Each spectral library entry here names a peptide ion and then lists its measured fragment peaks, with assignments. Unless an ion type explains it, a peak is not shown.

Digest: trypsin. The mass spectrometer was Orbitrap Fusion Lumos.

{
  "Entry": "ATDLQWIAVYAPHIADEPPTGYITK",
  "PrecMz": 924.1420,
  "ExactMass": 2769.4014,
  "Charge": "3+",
  "ms2": [[185.128,50,"internal IA"],[201.124,128,"internal DL-CO"],[207.124,51,"internal PH-CO"],[229.119,76,"internal DL"],[235.119,213,"internal PH"],[242.150,78,"internal LQ"],[248.161,136,"y2"],[270.109,331,"b3-H2O"],[288.119,338,"b3"],[334.176,129,"internal AVY"],[348.202,72,"internal PHI"],[357.178,66,"internal DLQ"],[371.208,98,"internal WIA"],[373.208,90,"a4"],[401.205,125,"b4"],[405.217,47,"internal AVYA"],[419.239,63,"internal APHI"],[428.227,65,"internal LQW"],[516.248,102,"internal PPTGY"],[534.267,117,"internal PHIAD"],[581.323,75,"y5"],[629.332,89,"internal PPTGYI"],[663.309,152,"internal PHIADE"],[697.328,52,"b6-H2O"],[715.338,75,"b6"],[779.432,119,"y7"],[858.474,47,"y8-H2O"],[876.484,999,"y8"],[936.488,57,"y17²⁺"],[987.506,141,"y9-H2O"],[1005.523,149,"y9"],[1120.539,82,"y10"],[1191.594,402,"y11"],[1304.670,194,"y12"],[1441.744,224,"y13"],[1538.788,719,"y14"],[1772.905,87,"y16"]]
}
Confidence: high

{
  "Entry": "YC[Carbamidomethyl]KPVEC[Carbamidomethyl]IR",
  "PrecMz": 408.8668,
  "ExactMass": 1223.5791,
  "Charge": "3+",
  "ms2": [[133.043,37,"imm(C(cam))"],[136.075,474,"imm(Y)"],[158.093,16,"y1-NH3"],[169.134,40,"internal PV-CO"],[175.119,99,"y1"],[197.129,28,"internal PV"],[271.177,13,"y2-NH3"],[288.204,29,"y2"],[289.134,45,"internal C[Carbamidomethyl]K"],[290.082,11,"internal EC[Carbamidomethyl]"],[324.102,22,"b2"],[431.209,18,"y3-NH3"],[448.234,116,"y3"],[486.203,20,"internal PVEC[Carbamidomethyl]"],[559.268,43,"y4-H2O"],[577.277,180,"y4"],[676.346,93,"y5"],[755.387,31,"y6-H2O"],[756.377,59,"y6-NH3"],[773.396,999,"y6"],[901.495,31,"y7"],[1061.533,18,"y8"]]
}
Confidence: high